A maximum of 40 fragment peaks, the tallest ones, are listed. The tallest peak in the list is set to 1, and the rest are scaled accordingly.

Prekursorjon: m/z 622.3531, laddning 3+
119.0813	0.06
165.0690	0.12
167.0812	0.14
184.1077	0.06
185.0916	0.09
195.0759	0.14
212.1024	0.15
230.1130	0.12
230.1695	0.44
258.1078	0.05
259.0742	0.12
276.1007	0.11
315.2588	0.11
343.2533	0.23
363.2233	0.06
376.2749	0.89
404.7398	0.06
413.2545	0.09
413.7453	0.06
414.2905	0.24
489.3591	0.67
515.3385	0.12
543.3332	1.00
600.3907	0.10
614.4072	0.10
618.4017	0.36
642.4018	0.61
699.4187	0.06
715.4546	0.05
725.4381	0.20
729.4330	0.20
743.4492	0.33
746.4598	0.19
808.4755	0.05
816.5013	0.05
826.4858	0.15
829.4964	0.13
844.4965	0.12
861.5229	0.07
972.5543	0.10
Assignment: [TMT6plex]-LAEVTTQM[Oxidation]QEIK[TMT6plex] (99%)
Monoisotopic mass: 1864.0381 Da
Mass error: -0.4 ppm
Explained intensity: 85%
Backbone bonds with an ion: 11 of 11
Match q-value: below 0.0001
Measured neutral mass: 1864.037 Da
Fragment annotation: {"212.1024": "internal TQ-H2O", "230.1130": "internal TQ", "230.1695": "intact tag", "258.1078": "internal QE", "276.1007": "internal QM[Oxidation]", "315.2588": "a1", "343.2533": "b1", "376.2749": "y1", "414.2905": "b2", "489.3591": "y2", "515.3385": "a3", "543.3332": "b3", "600.3907": "y3-H2O", "614.4072": "a4", "618.4017": "y3", "642.4018": "b4", "715.4546": "a5", "725.4381": "b5-H2O", "729.4330": "y4-NH3", "743.4492": "b5", "746.4598": "y4", "816.5013": "a6", "826.4858": "b6-H2O", "829.4964": "y5-CH4SO", "844.4965": "b6", "972.5543": "b7"}

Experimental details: Sample origin: Drosophila melanogaster. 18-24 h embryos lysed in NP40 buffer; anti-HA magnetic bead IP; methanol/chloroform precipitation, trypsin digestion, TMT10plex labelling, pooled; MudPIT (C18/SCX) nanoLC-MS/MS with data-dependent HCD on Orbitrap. Recorded for this sample: material: embryos; time: 18-24 h after egg laying; extract: anti-HA immunoprecipitation; mixed conditions: BRWD3-HA IP and Oregon-R control IP, 3 replicates each. Proteolysis: trypsin. MS instrument: Orbitrap Fusion | fragmentation: HCD.